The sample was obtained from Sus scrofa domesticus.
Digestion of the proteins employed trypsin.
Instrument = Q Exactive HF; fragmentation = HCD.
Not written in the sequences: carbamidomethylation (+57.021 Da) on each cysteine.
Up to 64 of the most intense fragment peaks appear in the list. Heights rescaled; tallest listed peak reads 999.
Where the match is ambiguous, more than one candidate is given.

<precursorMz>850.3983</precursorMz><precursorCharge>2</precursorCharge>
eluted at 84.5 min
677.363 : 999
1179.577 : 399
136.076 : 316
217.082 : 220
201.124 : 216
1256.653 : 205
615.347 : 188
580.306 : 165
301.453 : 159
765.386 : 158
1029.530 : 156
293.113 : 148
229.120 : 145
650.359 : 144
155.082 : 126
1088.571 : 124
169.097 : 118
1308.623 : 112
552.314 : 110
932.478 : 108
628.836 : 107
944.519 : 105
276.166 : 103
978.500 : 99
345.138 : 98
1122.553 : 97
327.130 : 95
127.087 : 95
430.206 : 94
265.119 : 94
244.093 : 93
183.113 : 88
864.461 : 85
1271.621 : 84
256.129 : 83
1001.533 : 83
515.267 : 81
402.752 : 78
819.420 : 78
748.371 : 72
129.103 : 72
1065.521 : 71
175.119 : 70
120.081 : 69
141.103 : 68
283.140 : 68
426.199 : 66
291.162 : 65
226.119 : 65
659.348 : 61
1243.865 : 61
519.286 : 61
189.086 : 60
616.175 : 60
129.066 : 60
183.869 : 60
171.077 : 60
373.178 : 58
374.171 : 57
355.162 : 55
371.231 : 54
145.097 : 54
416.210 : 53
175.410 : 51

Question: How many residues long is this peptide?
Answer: Residues: 15.

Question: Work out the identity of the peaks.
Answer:
1179.577 y11
136.076 imm Y
201.124 a2
765.386 y6
229.120 b2
650.359 y5
1308.623 y12
276.166 y2
978.500 y8
1122.553 y10
244.093 internal-EGG
864.461 y7
748.371 y6-NH3
1065.521 y9
175.119 y1
120.081 imm F
374.171 b3-H2O

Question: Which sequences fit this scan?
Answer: EVYEGGSNVDQFVTR (confidence 0.99)
Probable co-eluting peptide: TDVGAPASGPGIPGQFTK (2+), giving b2 217.082, y5 580.306, y6 677.363, y9 944.519, y11 1088.571